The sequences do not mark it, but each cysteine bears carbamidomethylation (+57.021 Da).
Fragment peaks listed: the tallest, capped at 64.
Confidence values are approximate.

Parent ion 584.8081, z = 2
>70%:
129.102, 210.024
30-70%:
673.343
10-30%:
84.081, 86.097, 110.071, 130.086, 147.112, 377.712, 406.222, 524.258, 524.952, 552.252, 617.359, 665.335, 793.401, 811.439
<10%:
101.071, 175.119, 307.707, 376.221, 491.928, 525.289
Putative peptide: [Gln->pyro-Glu]-QFVGHLQTQK, probability 99%
Modified residues: cyclisation to pyroglutamate on the N-terminus
Formula: C53H81N15O15
Calculated mass: 1167.6037 Da
Mass error: -1.7 ppm
Bond coverage: 6 of 9
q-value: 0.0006
Protein: Probable malate:quinone oxidoreductase 2 (mqo2, Q88NF9)
Protein positions: 193-202
Observed mass: 1167.602 Da
Order not shown by the fragments: Q1-V3, T8-Q9
Assignments:
129.102  y1-H2O
84.081  immonium K-NH3
552.252  b5
147.112  y1
110.071  immonium H
617.359  y5
406.222  y7^2
524.258  a5
811.439  y7
130.086  y1-NH3
86.097  immonium L/I
377.712  y6^2
665.335  b6
793.401  b7
101.071  immonium Q
376.221  y3

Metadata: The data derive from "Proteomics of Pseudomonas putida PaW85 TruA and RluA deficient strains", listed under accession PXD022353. Sampled organism(s): Pseudomonas putida KT2440. Sample conditions: strain: PaW85 (KT2440 isogenic); material: whole cells; genotype: truA deletion; medium: M9 glucose + casamino acids; time: mid-log phase. For digestion, trypsin was used. Instrument | LTQ Orbitrap XL.